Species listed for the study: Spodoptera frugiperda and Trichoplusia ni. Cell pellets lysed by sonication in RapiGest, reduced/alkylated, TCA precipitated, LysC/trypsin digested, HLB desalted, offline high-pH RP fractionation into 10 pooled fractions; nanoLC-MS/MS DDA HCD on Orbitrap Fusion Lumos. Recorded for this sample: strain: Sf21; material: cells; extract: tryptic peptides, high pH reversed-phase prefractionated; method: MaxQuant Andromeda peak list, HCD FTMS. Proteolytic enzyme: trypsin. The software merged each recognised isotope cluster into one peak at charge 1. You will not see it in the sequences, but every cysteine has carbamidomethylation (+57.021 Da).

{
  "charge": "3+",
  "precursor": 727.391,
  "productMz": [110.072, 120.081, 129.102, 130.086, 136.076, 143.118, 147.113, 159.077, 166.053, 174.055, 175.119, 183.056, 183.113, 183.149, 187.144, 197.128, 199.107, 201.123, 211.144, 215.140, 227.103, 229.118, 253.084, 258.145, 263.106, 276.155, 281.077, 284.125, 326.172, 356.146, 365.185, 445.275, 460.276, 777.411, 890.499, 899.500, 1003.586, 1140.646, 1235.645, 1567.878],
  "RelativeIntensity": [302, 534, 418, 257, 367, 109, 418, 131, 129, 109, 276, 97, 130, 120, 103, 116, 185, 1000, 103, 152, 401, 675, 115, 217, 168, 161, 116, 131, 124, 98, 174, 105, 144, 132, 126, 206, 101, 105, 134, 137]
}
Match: VETGPEVTLNHLLW(+31.99)VALEK
Probability: 90%
Chemical formula: C99H158N24O31
Monoisotopic mass: 2179.1525 Da
Intensity explained: 64%
Measured neutral mass: 2179.151 Da
Labelled peaks: 110.072: imm. H; 129.102: y1-H2O; 130.086: y1-NH3; 147.113: y1; 159.077: internal TG; 187.144: internal TL-CO; 197.128: internal TL-H2O; 199.107: internal PE-CO; 201.123: a2; 215.140: internal TL; 227.103: internal PE; 229.118: b2; 258.145: y2-H2O; 276.155: y2; 284.125: internal GPE; 326.172: internal PEV; 460.276: y4; 777.411: y6; 890.499: y7; 1003.586: y8; 1140.646: y9; 1567.878: y13